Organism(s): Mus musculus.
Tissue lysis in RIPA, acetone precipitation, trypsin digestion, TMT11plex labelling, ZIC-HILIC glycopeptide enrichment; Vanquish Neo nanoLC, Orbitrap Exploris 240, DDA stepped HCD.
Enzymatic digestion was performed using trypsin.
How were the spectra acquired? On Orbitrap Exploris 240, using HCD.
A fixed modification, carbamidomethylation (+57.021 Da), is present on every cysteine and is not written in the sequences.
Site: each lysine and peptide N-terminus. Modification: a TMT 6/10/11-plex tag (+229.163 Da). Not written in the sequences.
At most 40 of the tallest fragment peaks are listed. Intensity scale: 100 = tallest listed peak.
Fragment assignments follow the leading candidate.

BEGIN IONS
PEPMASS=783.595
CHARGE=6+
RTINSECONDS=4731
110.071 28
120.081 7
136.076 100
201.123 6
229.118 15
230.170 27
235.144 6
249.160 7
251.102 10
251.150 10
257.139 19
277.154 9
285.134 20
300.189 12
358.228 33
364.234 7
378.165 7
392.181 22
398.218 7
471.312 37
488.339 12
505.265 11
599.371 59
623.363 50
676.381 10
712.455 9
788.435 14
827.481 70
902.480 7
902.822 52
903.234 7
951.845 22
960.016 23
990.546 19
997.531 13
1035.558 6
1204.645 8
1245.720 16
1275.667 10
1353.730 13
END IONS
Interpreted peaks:
y4: 676.381
y7: 1245.720
y7 2+: 623.363
y13 2+: 960.016
y18 2+: 1353.730
y18 3+: 902.822
y19 3+: 951.845
y20 3+: 997.531
b1: 358.228
b2: 471.312
b3: 599.371
b4: 712.455
b5: 827.481
b6: 990.546
b8: 1204.645
y12-H2O 2+: 902.480
b15-H2O 2+: 1035.558
LD-CO internal: 201.123
LD internal: 229.118
LY-CO internal: 249.160
IH internal: 251.150
HF-CO internal: 257.139
LY internal: 277.154
HF internal: 285.134
LIH internal: 364.234
DYV internal: 378.165
LDY internal: 392.181
IHF internal: 398.218
DLYL internal: 505.265
PMAMK internal: 788.435
imm. H: 110.071
imm. F: 120.081
imm. Y: 136.076
cleaved tag: 230.170
Candidates:
1. QLQLDYVDLYLIHFPMAMKPGENYLPKDENGK [90%]
Calculated monoisotopic mass: 4695.5256 Da
Bond coverage: 13 of 31
From protein: Estradiol 17 beta-dehydrogenase 5 (Akr1c6, P70694)
Residues: 105-136
Neutral mass: 4695.526 Da